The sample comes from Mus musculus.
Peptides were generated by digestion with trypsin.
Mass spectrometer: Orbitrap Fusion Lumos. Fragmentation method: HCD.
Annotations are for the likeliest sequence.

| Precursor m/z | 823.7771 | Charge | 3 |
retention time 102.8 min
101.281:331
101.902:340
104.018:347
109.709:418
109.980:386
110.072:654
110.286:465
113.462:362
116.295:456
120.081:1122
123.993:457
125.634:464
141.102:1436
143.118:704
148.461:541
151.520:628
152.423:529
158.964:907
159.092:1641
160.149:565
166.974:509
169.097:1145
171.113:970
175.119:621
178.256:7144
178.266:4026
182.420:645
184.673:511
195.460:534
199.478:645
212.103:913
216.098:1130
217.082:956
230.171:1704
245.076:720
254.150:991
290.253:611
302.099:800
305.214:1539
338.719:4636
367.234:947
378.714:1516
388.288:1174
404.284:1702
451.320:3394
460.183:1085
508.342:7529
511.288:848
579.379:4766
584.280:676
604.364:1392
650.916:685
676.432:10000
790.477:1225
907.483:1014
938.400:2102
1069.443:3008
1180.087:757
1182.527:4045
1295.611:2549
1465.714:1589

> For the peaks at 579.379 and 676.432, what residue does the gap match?
The match is proline (P): gap 97.053, residue mass 97.053.

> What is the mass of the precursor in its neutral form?
Multiplying (m/z − 1.00728) by 3 gives a neutral mass of 2468.309 Da.

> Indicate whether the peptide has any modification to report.
Yes. Mods: a TMTpro tag on K20.

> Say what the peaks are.
676.432: y4; 508.342: y2; 579.379: y3; 338.719: y4++; 1182.527: b10; 451.320: y1; 1069.443: b9; 1295.611: b11; 938.400: b8; 159.092: immonium W; 1465.714: b13; 305.214: tag ion; 141.102: internal-PA-CO; 790.477: y5; 169.097: internal-PA; 216.098: internal-TN; 171.113: internal-LG; 217.082: a2; 212.103: internal-NP; 302.099: b3; 245.076: b2; 143.118: internal-LG-CO; 110.072: immonium H

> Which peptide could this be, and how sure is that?
1. DEGWLAEHMLILGITNPAGK[+304.2071] (99%)

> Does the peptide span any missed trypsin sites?
Zero missed sites.